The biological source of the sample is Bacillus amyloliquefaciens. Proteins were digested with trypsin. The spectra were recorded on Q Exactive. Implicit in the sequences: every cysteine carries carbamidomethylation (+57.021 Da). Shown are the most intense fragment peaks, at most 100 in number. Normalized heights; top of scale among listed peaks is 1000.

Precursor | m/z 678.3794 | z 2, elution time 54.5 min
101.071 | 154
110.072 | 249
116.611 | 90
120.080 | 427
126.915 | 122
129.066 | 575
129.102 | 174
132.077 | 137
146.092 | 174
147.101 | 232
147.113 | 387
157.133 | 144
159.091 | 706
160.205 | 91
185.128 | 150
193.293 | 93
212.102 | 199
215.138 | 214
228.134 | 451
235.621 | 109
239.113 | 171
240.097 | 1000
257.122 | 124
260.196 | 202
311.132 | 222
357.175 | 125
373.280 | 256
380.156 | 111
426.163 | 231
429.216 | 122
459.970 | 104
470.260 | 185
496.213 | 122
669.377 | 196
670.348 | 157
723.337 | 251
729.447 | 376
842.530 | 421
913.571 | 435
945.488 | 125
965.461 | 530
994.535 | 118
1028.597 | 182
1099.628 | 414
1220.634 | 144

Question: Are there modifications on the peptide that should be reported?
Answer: Modifications to report: none.

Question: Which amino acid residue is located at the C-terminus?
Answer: The residue is lysine (K).

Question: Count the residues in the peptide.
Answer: Length: 12 residues.

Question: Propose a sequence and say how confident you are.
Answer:
#1 QQADALNLEILK (99%)

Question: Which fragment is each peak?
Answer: a1 (101.071); y1-18 (129.102); y1 (147.113); AL-28 internal (157.133); AL internal (185.128); LN internal (228.134); b2-18 (239.113); b2-17 (240.097); b2 (257.122); y2 (260.196); b3-17 (311.132); NLE internal (357.175); y3 (373.280); b4-17 (426.163); LNLE internal (470.260); b5-18 (496.213); parent-18^2+ (669.377); b7-18 (723.337); y6 (729.447); y7 (842.530); y8 (913.571); b9-18 (965.461); y9 (1028.597); y10 (1099.628)

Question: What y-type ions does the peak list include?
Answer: y1, y2, y3, y6, y7, y8, y9 and y10.

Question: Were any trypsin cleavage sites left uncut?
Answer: Zero missed sites.